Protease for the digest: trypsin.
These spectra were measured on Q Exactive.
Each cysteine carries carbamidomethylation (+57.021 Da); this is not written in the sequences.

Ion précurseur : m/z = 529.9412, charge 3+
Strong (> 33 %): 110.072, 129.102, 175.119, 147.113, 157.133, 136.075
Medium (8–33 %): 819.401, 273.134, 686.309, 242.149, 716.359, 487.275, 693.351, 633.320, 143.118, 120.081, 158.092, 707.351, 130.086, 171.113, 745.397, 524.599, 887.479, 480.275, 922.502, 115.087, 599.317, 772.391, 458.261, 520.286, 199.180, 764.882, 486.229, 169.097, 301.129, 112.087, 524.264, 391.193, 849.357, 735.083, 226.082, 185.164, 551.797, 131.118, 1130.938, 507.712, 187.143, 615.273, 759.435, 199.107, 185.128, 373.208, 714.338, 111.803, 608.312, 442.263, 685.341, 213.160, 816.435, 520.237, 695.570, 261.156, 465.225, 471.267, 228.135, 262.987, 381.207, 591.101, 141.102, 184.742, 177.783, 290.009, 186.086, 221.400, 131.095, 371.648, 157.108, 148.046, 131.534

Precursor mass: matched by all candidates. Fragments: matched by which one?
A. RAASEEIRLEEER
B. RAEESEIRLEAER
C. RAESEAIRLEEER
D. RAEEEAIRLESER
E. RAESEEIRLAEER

Answer: D

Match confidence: 0.99
Fragment annotation: 175.119 y1, 391.193 y3, 520.237 y4, 633.320 y5, 487.275 y8^2+, 551.797 y9^2+, 716.359 y12^2+, 486.229 b4, 615.273 b5, 686.309 b6, 599.317 b10^2+, 707.351 b12^2+, 157.108 y1-18, 158.092 y1-17, 772.391 y6-17, 524.264 p-17^3+, 112.087 immonium R-17, 524.599 p-17^3+ isotope